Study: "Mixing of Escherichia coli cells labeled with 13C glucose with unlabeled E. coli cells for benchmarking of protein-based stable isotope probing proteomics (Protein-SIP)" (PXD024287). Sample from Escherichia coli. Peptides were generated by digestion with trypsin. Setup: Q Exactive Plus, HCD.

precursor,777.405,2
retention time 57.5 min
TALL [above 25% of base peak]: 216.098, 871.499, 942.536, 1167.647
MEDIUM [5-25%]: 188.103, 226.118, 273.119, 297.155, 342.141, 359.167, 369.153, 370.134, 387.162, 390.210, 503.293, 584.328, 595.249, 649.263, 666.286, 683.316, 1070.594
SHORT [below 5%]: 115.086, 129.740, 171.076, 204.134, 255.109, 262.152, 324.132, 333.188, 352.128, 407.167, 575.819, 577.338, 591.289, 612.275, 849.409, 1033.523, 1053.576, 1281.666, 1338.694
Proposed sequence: NTGNPQAPGTLIGASR
Assignment confidence: 99%
Also possible: nothing close
Formula: C64H108N22O23
Calculated mass: 1552.7958 Da
Intensity explained: 90%
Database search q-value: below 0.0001
From protein: Bifunctional aspartokinase/homoserine dehydrogenase 1 (thrA, P00561)
Organism: Escherichia coli
Precursor neutral mass: 1552.795 Da
Order taken from the database: N1-T2, P8-L11, S15-R16
Assignments: a2 188.103, b2 216.098, internal-PQ 226.118, b3-H2O 255.109, y2 262.152, b3 273.119, internal-PQA 297.155, y3 333.188, a4 359.167, b4-H2O 369.153, b4-NH3 370.134, b4 387.162, y4 390.210, y5 503.293, y12-NH3++ 575.819, y12++ 584.328, b6-NH3 595.249, b6 612.275, b7-NH3 666.286, b7 683.316, y9 871.499, y10 942.536, y11-NH3 1053.576, y11 1070.594, y12 1167.647